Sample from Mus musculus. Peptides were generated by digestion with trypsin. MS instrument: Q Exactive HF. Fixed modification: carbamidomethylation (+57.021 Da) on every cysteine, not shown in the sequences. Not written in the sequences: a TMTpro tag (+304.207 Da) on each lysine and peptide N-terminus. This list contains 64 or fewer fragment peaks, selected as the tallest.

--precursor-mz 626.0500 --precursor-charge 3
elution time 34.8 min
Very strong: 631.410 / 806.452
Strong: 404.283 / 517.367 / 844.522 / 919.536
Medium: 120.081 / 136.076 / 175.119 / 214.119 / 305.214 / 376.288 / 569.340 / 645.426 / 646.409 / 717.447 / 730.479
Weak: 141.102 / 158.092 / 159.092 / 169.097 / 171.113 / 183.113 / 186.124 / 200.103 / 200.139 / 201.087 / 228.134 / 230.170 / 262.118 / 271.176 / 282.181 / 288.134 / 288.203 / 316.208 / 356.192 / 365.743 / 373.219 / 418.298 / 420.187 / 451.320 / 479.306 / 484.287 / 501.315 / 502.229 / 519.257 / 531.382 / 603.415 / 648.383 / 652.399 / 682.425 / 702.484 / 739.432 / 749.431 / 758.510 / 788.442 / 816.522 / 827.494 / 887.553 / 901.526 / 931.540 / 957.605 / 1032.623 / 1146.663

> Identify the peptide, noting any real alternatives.
VINVNLIGTFNVIR
Est. probability: 99%

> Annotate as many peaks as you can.
120.081 immonium F, 158.092 y1-NH3, 171.113 internal IG, 175.119 y1, 186.124 internal NV-CO, 200.139 internal IN-CO, 214.119 internal NV, 228.134 internal IN, 262.118 internal FN, 271.176 y2-NH3, 288.203 y2, 305.214 intact tag, 376.288 a1, 404.283 b1, 420.187 internal GTFN, 484.287 y4-NH3, 501.315 y4, 517.367 b2, 603.415 a3, 631.410 b3, 648.383 y5, 702.484 a4, 730.479 b4, 749.431 y6, 788.442 y7-H2O, 806.452 y7, 816.522 a5, 827.494 b5-NH3, 844.522 b5, 901.526 y8-H2O, 919.536 y8, 957.605 b6, 1032.623 y9, 1146.663 y10
Likely interfering peptide: LLDAVDTYIPVPTR (3+), giving 373.219 y3, 531.382 b2, 569.340 y5, 646.409 b3, 682.425 y6, 717.447 b4, 931.540 b6